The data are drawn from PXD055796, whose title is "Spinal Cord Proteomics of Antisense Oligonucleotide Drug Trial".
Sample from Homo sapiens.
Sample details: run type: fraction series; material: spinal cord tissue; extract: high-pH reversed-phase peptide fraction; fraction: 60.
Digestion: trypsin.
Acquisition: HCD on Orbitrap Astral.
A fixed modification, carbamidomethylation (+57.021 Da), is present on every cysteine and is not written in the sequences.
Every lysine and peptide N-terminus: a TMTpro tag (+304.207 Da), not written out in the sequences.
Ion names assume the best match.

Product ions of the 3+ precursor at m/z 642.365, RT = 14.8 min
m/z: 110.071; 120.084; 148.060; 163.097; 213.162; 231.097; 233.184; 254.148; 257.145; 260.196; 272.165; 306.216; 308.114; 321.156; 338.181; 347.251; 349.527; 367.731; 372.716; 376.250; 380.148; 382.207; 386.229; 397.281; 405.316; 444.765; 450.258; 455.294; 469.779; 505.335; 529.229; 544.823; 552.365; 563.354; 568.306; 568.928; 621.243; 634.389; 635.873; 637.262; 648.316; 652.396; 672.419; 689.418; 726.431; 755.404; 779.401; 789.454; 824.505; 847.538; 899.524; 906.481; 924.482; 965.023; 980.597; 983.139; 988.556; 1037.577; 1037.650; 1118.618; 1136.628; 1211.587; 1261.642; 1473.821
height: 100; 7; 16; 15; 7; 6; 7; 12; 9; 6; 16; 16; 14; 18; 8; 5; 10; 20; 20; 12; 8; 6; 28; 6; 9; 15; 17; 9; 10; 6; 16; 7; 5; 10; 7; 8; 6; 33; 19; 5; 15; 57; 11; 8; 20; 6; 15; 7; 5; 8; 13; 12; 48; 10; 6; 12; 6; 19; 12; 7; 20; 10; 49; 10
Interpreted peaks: 338.181 (y2) | 924.482 (y8) | 1136.628 (y10) | 652.396 (b3) | 789.454 (b4) | 444.765 (b5++) | 544.823 (b7++) | 321.156 (y2-NH3) | 1118.618 (y10-H2O) | 634.389 (b3-H2O) | 386.229 (b4-H2O++) | 110.071 (Imm-H)
Proposed peptides:
* FLSHVISALVSEYR	high
Mods: only the fixed ones
Calculated mass: 1924.0743 Da
Source protein: Hemoglobin subunit theta-1 (HBQ1, P09105)
Protein's organism: Homo sapiens
Precursor neutral mass: 1924.073 Da
Stretches of unproven order: F1-S3, A8-E12, Y13-R14